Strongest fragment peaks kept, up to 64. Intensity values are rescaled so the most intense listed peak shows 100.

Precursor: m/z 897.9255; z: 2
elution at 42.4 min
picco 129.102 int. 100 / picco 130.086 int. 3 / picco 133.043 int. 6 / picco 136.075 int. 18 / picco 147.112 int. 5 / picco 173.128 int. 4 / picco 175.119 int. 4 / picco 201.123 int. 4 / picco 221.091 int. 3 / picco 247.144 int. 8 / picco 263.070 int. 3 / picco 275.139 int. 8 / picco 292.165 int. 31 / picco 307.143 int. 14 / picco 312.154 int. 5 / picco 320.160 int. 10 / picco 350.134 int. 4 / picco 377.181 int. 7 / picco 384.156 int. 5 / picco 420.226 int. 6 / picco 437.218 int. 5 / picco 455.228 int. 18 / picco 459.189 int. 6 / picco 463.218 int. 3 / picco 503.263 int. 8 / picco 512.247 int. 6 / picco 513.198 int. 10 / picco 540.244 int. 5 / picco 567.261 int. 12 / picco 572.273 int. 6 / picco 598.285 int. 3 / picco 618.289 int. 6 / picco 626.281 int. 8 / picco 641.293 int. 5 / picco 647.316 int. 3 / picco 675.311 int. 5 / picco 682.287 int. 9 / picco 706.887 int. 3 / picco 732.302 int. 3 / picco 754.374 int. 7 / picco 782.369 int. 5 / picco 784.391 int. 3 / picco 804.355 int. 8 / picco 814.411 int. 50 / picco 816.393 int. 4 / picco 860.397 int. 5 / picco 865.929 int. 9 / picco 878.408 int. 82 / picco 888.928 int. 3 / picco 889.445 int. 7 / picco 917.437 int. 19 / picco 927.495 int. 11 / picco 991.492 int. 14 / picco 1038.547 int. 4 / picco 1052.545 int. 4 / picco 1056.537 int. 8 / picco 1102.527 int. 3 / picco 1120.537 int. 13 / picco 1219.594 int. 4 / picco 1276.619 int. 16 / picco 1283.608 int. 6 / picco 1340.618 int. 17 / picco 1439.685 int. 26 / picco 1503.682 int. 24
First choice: YKYGYEIPVDM[+15.9949]LC[+57.0215]K (high)
Molecular formula: C82H123N17O24S2
Theoretical neutral mass: 1793.8368 Da
Precursor error: -0.2 ppm
Share of listed intensity explained: 89%
Bonds covered: 12 of 13
Measured neutral mass: 1793.836 Da
Residues the ladder does not order: P8-V9
Explained peaks: y1-H2O 129.10; y1-NH3 130.09; imm(C(cam)) 133.04; imm(Y) 136.08; y1 147.11; int(YG) 221.09; int(DM[+15.9949]) 263.07; b2-NH3 275.14; b2 292.17; y2 307.14; int(PVD) 312.15; int(GYE) 350.13; int(YGY) 384.16; y3 420.23; b3-H2O 437.22; b3 455.23; int(PVDM[+15.9949]) 459.19; int(GYEI) 463.22; y4-CH4SO 503.26; b4 512.25; int(YGYE) 513.20; y4 567.26; int(PVDM[+15.9949]L) 572.27; y5-CH4SO 618.29; a5 647.32; b5 675.31; y5 682.29; int(PVDM[+15.9949]LC[+57.0215]) 732.30; y13-CH4SO++ 784.39; b6 804.36; y7-CH4SO 814.41; y13++ 816.39; y7-H2O 860.40; p-CH4SO++ 865.93; y7 878.41; a7 889.45; b7 917.44; y8-CH4SO 927.50; y8 991.49; y9-CH4SO 1056.54; y9-H2O 1102.53; y9 1120.54; y10-CH4SO 1219.59; y11-CH4SO 1276.62; y10 1283.61; y11 1340.62; y12-CH4SO 1439.69; y12 1503.68

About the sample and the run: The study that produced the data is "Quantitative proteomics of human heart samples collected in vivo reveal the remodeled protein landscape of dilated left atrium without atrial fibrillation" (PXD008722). The specimen is from Homo sapiens. Experimental condition: material: right atrium biopsy; clinical group: mitral valve regurgitation; fraction: 3. Enzymatic digestion was performed using trypsin. Mass spectrometer Q Exactive, fragmentation HCD.